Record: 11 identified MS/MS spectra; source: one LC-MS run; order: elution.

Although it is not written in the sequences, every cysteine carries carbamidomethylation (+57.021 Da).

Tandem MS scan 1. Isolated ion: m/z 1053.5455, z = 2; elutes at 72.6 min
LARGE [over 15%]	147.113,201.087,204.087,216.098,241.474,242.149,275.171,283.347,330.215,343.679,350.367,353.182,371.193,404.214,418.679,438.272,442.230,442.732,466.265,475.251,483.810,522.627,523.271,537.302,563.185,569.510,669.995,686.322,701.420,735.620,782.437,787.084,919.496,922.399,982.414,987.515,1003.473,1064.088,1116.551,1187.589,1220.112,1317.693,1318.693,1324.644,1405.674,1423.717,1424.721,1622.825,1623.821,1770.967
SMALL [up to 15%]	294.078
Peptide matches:
1) EIGAIAQVHAENGDLIAEGAK (prob. 0.99)
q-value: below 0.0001
Labelled peaks:
147.113: y1
201.087: internal-AE
242.149: internal-IGA
275.171: y3
353.182: b4-H2O
371.193: b4
404.214: y4
466.265: b5-H2O
475.251: y5
537.302: b6-H2O
701.420: y7
782.437: b8
919.496: b9
987.515: y10
1116.551: y11
1187.589: y12
1324.644: y13
1405.674: b14
1423.717: y14
1622.825: y16
1623.821: y16 M+1

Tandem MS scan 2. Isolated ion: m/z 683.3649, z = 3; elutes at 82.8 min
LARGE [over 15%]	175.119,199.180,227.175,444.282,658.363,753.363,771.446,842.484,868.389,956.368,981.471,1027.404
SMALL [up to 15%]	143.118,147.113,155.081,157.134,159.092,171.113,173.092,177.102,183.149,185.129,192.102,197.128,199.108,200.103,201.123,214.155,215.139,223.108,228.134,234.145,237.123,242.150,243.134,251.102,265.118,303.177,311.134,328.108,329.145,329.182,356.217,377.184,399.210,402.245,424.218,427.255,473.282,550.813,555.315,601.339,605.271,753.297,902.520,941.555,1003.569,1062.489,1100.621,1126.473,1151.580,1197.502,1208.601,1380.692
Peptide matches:
1) LLEAQIATGGIIDPQESHR (prob. 0.99)
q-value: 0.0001
Labelled peaks:
175.119: y1
199.180: a2
227.175: b2
228.134: internal-GGI
311.134: internal-EAQ-H2O
329.145: internal-EAQ
329.182: internal-TGGI
356.217: b3
377.184: y6++
399.210: y3
427.255: b4
555.315: b5
753.363: y6
868.389: y7
981.471: y8
1151.580: y10
1208.601: y11
1380.692: y13

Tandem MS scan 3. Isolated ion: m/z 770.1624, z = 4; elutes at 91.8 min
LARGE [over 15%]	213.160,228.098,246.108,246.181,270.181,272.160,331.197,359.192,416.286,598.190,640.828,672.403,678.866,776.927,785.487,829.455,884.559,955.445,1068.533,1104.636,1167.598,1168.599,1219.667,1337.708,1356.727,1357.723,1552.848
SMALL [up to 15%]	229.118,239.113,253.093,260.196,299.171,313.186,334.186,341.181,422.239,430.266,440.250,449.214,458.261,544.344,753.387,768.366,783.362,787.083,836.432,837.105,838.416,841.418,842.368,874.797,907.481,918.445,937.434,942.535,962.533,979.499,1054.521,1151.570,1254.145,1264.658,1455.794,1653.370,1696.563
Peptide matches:
1) STGLVLDSGATHTTAIPVHDGYVLQQGIVK (prob. 0.99)
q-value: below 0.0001 | Species: Dicentrarchus labrax
Labelled peaks:
213.160: internal-LV
228.098: b3-H2O
229.118: internal-LD
239.113: internal-TH
246.108: b3
246.181: y2
253.093: internal-HD
270.181: internal-GLV
272.160: internal-TGL
299.171: internal-QGI
331.197: a4
334.186: internal-PVH
341.181: b4-H2O
359.192: b4
416.286: y4
430.266: a5
440.250: b5-H2O
449.214: internal-PVHD
458.261: b5
544.344: y5
672.403: y6
678.866: y12++
776.927: y14++
785.487: y7
836.432: y24+++
884.559: y8
1104.636: y10
1219.667: y11
1254.145: y24++
1356.727: y12
1357.723: y12 M+1
1455.794: y13
1552.848: y14

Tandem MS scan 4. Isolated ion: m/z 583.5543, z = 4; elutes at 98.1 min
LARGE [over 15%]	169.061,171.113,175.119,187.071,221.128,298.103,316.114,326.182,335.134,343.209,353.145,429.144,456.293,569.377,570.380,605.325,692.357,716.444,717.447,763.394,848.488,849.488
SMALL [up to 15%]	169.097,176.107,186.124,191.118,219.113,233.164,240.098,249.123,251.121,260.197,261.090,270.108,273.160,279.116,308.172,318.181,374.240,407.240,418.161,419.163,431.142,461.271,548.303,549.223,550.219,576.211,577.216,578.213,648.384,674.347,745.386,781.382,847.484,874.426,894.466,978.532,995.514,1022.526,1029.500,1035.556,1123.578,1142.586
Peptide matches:
1) VAFTGSTEVGHLIQQASGSSNLK (prob. 0.90)
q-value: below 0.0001 | Species: Dicentrarchus labrax
Labelled peaks:
171.113: b2
260.197: y2
318.181: b3
374.240: y3
461.271: y4
548.303: y5
605.325: y6
674.347: y7-H2O
692.357: y7
745.386: y8-H2O
763.394: y8
874.426: b9-H2O

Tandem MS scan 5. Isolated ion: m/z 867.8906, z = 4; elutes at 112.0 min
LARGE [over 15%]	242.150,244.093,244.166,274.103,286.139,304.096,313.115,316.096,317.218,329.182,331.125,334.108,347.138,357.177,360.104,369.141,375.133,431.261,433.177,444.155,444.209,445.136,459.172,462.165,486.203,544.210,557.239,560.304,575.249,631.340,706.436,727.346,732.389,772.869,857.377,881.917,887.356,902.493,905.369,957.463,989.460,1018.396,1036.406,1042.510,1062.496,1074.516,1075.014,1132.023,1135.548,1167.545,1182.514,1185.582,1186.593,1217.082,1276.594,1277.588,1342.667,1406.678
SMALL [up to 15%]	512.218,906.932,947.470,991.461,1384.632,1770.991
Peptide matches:
1) MGDASLQDSMVADGLTDAFHGYHM(+15.99)GITAENVAK (prob. 0.99)
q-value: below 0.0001
Labelled peaks:
242.150: internal-LQ
244.093: internal-QD
274.103: internal-DAS
286.139: internal-VAD
304.096: b3
313.115: internal-QDS-H2O
316.096: internal-DSM-H2O
317.218: y3
329.182: internal-SLQ
331.125: internal-QDS
334.108: internal-DSM
347.138: a4
357.177: internal-LQD
375.133: b4
431.261: y4
433.177: internal-DSMV
444.155: b5-H2O
444.209: internal-SLQD
462.165: b5
557.239: b6-H2O
560.304: y5
575.249: b6
631.340: y6
732.389: y7
887.356: b9-H2O
902.493: y9
905.369: b9
957.463: y18-CH4SO++
989.460: y18++
1018.396: b10-H2O
1036.406: b10
1042.510: y20-CH4SO++
1074.516: y20++
1075.014: y20++ M+1
1132.023: y21++
1135.548: y22-CH4SO++
1167.545: y22++
1186.593: y11
1217.082: y23++
1342.667: y13-CH4SO
1406.678: y13

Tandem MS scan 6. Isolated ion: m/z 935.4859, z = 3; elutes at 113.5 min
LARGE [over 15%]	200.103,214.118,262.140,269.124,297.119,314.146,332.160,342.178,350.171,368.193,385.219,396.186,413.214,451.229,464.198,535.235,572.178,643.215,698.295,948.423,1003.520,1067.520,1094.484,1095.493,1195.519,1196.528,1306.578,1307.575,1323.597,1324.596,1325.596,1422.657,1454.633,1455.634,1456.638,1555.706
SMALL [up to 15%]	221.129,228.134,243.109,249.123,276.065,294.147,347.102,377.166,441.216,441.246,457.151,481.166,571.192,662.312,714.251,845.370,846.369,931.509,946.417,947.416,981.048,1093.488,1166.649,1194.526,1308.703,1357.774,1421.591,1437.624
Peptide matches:
1) QGQCDAALVGGVNLLLKPNTSVQFM(+15.99)K (prob. 0.90)
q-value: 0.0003
Labelled peaks:
214.118: internal-VGG
294.147: y2
297.119: b3-NH3
314.146: b3
347.102: internal-CDA
441.216: y3
441.246: internal-KPNT
457.151: b4-NH3
571.192: b5-H2O
572.178: b5-NH3
643.215: b6-NH3
714.251: b7-NH3
931.509: y17++
981.048: y18++
1003.520: y9-CH4SO
1067.520: y9
1308.703: y11
1357.774: y12-CH4SO

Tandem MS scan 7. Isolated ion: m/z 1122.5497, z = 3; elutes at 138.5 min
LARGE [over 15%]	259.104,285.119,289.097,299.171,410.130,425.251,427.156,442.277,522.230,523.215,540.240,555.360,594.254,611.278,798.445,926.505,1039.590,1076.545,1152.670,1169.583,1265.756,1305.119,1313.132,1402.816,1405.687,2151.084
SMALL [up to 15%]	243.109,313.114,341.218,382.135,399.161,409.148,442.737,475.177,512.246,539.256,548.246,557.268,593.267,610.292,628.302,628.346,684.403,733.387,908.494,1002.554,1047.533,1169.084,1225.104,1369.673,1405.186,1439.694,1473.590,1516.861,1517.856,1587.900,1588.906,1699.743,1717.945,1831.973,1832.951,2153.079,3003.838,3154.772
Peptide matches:
1) SNGANLAICQWGFDDEANHLLLQNELPAVR (prob. 0.99)
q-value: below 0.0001
Labelled peaks:
243.109: internal-QN
259.104: b3
289.097: internal-CQ
299.171: internal-ANL
313.114: b4-NH3
425.251: y4-NH3
427.156: b5-NH3
442.277: y4
475.177: internal-CQW
539.256: b6-H2O
540.240: b6-NH3
555.360: y5
557.268: b6
610.292: b7-H2O
611.278: b7-NH3
628.302: b7
684.403: y6
798.445: y7
908.494: y8-H2O
926.505: y8
1039.590: y9
1047.533: y18++
1152.670: y10
1169.084: y20++
1169.583: y20++ M+1
1265.756: y11
1313.132: y22++
1369.673: y23++
1402.816: y12
1405.186: y24++
1405.687: y24++ M+1
1516.861: y13
1517.856: y13 M+1
1587.900: y14
1588.906: y14 M+1
1831.973: y16
2151.084: y19

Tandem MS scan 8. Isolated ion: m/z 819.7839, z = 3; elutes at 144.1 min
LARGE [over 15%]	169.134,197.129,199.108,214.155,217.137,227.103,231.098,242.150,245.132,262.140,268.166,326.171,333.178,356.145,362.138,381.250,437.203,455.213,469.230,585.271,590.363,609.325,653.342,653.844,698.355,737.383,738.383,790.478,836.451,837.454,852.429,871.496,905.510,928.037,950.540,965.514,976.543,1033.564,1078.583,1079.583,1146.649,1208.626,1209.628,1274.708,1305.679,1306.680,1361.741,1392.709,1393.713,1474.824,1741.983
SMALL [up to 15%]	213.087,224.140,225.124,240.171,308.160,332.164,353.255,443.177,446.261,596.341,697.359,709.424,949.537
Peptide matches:
1) QLTEMLPGILSQLGADSLSSLRK (prob. 0.99)
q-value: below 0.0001
Labelled peaks:
213.087: internal-TE-H2O
214.155: a2
224.140: b2-H2O
225.124: b2-NH3
231.098: internal-TE
242.150: b2
268.166: internal-LPG
326.171: b3-NH3
362.138: internal-TEM
381.250: internal-LPGI
455.213: b4-NH3
585.271: b5-H2O
590.363: y5
596.341: internal-PGILSQ
698.355: b6-H2O
790.478: y7
852.429: b8-H2O
871.496: y17++
905.510: y8
928.037: y18++
965.514: b9-H2O
976.543: y9
1033.564: y10
1079.583: b10-NH3
1146.649: y11
1274.708: y12
1361.741: y13
1474.824: y14
1741.983: y17
Likely interfering peptide: LMSPEEIVQYIADK (2+, m/z 818.42): b2 245.132, y2 262.140, b3 332.164, y3 333.178, y4 446.261, y5 609.325, y6 737.383, y7 836.451, y8 949.537, y9 1078.583

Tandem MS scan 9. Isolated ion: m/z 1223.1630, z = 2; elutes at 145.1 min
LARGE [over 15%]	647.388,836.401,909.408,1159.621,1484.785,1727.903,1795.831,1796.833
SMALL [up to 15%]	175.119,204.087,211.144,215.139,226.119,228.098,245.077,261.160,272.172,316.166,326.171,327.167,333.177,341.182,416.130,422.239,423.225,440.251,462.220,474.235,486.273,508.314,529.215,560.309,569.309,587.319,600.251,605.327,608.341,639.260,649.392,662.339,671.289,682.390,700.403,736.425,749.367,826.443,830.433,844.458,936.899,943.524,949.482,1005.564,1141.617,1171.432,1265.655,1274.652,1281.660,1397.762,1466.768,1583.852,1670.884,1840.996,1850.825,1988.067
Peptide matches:
1) LTGSVFLGSVPLDPLLSSSIEEGK (prob. 0.99)
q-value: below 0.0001 | Species: Dicentrarchus labrax
Labelled peaks:
211.144: internal-PL
215.139: b2
261.160: internal-FL
326.171: internal-PLD
333.177: y3
341.182: b4-H2O
423.225: internal-PLDP
440.251: b5-H2O
462.220: y4
587.319: b6-H2O
605.327: b6
649.392: internal-PLDPLL
662.339: y6
700.403: b7-H2O
749.367: y7
836.401: y8
844.458: b9-H2O
943.524: b10-H2O
949.482: y9
1141.617: y11-H2O
1159.621: y11
1274.652: y12
1466.768: y14-H2O
1484.785: y14
1583.852: y15
1670.884: y16
1727.903: y17
1840.996: y18
1988.067: y19

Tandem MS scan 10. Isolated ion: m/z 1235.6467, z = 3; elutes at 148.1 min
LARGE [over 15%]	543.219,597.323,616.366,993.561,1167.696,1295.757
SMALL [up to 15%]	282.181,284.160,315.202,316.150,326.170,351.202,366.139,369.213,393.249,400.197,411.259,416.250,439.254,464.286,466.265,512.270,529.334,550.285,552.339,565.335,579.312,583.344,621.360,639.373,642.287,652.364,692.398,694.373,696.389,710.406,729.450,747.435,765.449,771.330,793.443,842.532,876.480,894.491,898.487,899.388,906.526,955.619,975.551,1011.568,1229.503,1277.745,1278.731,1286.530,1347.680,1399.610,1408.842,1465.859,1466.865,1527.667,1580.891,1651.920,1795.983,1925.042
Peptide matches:
1) TTVPLASIDIPSGWDVEQGSADGLQPDLLISLTAPK (prob. 0.90)
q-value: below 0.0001 | Species: Dicentrarchus labrax
Labelled peaks:
282.181: internal-PLA
284.160: b3-H2O
315.202: y3
316.150: internal-SID
326.170: internal-DIP
369.213: internal-PLAS
411.259: internal-TVPL
416.250: y4
439.254: internal-IDIP
529.334: y5
543.219: internal-PSGWD
552.339: internal-PDLLI
565.335: b6-H2O
583.344: b6
597.323: internal-PLASID
616.366: y6
639.373: y12-H2O++
642.287: internal-PSGWDV
652.364: b7-H2O
729.450: y7
765.449: b8-H2O
842.532: y8
898.487: b9
955.619: y9
993.561: b10-H2O
1011.568: b10
1167.696: y11
1277.745: y12-H2O
1278.731: y12-NH3
1295.757: y12
1347.680: y26++
1408.842: y13
1465.859: y14
1466.865: y14 M+1
1580.891: y15
1651.920: y16
1795.983: y18

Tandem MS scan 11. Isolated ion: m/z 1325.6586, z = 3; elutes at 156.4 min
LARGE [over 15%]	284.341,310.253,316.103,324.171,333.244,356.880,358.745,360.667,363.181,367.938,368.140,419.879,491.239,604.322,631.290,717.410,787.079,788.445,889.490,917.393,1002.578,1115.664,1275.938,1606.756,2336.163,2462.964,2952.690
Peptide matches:
1) ESTLEAIGYICQDIDPEQLQENANQILTAIIQGMR (prob. 0.90)
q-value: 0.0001
Labelled peaks:
363.181: y3
491.239: y4
604.322: y5
631.290: b6
717.410: y6
788.445: y7
889.490: y8
1002.578: y9
1115.664: y10

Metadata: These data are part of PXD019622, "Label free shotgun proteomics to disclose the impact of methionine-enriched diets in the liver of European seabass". The sample was prepared from Dicentrarchus labrax. Experimental condition: material: liver; time: 85 days of feeding. The digestion used trypsin. Mass spectrometer: Q Exactive.